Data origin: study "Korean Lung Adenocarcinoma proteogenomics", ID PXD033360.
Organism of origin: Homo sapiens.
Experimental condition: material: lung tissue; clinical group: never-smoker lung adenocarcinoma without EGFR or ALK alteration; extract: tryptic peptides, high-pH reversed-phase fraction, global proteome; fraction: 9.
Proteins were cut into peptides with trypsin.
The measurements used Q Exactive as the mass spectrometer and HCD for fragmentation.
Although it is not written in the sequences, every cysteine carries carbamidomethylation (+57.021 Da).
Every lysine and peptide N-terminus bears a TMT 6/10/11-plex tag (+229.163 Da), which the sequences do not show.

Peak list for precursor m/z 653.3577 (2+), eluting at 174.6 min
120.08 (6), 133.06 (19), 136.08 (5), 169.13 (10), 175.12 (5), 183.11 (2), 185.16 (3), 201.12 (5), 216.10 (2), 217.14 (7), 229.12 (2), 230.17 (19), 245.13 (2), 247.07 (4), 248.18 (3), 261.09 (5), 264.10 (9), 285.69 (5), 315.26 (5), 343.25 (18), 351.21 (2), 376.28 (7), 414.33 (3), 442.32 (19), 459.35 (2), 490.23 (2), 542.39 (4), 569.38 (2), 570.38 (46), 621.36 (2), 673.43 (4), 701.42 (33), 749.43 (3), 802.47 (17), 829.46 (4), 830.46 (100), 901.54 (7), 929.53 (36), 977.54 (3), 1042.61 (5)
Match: LVQMEVLMN - confident, 99%
Elemental formula: C54[13C]4H101N12[15N]O16S2 | Error: -2.0 ppm | Share of listed intensity explained: 84% | Bonds covered: 8 of 8 | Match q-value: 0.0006
Interpreted peaks:
y1	133.06
y2	264.10
b1	343.25
b2	442.32
b3	570.38
b4	701.42
b5	830.46
b6	929.53
b7	1042.61
y2-NH3	247.07
a1	315.26
a2	414.33
a3	542.39
a4	673.43
a5	802.47
a6	901.54
int(EV-CO)	201.12
int(LM-CO)	217.14
int(EV)	229.12
int(LM)	245.13
int(ME)	261.09
intact tag	230.17